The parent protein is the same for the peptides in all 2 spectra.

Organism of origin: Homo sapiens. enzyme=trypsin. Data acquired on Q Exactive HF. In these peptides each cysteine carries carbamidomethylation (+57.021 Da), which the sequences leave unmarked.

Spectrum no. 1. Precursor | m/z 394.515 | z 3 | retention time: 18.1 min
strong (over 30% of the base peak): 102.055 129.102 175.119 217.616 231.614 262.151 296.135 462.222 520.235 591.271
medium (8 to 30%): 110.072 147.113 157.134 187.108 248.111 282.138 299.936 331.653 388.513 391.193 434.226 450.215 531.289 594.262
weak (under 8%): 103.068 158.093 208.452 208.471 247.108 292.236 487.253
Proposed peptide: [Gln->pyro-Glu]-QRGHEAEESR, 99%
Labelled peaks: imm. E = 102.055; imm. H = 110.072; y1-NH3 = 158.093; y1 = 175.119; b4^2 = 231.614; y2 = 262.151; b5^2 = 296.135; b6^2 = 331.653; precursor-H2O^3 = 388.513; y3 = 391.193; a4 = 434.226; b4 = 462.222; y4 = 520.235; precursor^2 = 591.271

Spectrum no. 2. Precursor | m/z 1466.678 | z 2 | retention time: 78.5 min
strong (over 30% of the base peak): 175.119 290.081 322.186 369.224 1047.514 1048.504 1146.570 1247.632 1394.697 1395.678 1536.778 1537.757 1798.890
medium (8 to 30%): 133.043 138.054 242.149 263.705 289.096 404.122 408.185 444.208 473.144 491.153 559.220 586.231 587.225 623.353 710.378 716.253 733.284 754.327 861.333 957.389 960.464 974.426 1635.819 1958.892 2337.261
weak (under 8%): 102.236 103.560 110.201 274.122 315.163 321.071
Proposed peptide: CENSLEQLCYVAAFTVSSYSTTVFR, 99%
Labelled peaks: a1 = 133.043; y1 = 175.119; internal-QL = 242.149; internal-LC = 274.122; b2 = 290.081; y2 = 322.186; b3 = 404.122; internal-ENSL = 444.208; b4-H2O = 473.144; b4 = 491.153; b5-H2O = 586.231; b5-NH3 = 587.225; y5 = 623.353; y6 = 710.378; b6-NH3 = 716.253; b6 = 733.284; b7 = 861.333; b8-NH3 = 957.389; y8 = 960.464; b8 = 974.426; y9 = 1047.514; y10 = 1146.570; y11 = 1247.632; y12 = 1394.697; y14 = 1536.778; y15 = 1635.819; y16 = 1798.890

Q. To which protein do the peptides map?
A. Oxysterol-binding protein 1 (OSBP, P22059).

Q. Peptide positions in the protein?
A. CENSLEQLCYVAAFTVSSYSTTVFR (466-490), QRGHEAEESR (668-677).

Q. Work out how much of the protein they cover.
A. The covered part amounts to 35 of 807 residues (4%).